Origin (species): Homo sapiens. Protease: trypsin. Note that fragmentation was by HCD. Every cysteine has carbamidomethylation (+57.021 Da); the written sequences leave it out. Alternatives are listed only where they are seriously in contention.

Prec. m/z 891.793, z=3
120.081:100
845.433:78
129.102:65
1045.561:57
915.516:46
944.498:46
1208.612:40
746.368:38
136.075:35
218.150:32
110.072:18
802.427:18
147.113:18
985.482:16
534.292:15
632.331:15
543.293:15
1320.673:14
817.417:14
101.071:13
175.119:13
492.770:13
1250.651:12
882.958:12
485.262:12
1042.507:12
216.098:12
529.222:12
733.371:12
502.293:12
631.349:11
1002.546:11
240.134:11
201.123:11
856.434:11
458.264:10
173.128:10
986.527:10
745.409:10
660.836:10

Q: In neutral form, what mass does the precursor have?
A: It is 2672.357 Da, since (m/z − 1.00728) × 3 gives that value.

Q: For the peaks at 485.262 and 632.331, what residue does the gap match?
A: Measured gap 147.069 versus residue mass 147.068: a match to phenylalanine (F).

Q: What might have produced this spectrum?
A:
1. PIHHFLGISTFSQYTVVDENAVAK (prob. 99%)

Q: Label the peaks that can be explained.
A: {"147.113": "y1", "218.150": "y2", "502.293": "y5", "631.349": "y6", "746.368": "y7", "845.433": "y8", "944.498": "y9", "1045.561": "y10", "1208.612": "y11", "485.262": "b4", "632.331": "b5", "745.409": "b6", "802.427": "b7", "915.516": "b8", "458.264": "b8²⁺", "1002.546": "b9", "1250.651": "b11", "733.371": "b13²⁺", "129.102": "y1-H2O", "201.123": "y2-NH3", "492.770": "b9-H2O²⁺", "543.293": "b10-H2O²⁺", "856.434": "b15-H2O²⁺", "216.098": "int SQ", "101.071": "imm. Q", "110.072": "imm. H", "120.081": "imm. F", "136.075": "imm. Y"}

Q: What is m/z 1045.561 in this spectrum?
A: The m/z 1045.561 peak is y10, meaning the last 10 residues (TVVDENAVAK), charge 1+.

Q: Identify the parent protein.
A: Alcohol dehydrogenase 1A (ADH1A, P07327), residues 137 to 160.

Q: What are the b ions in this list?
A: b4, b5, b6, b7, b8, b9, b11 and b13.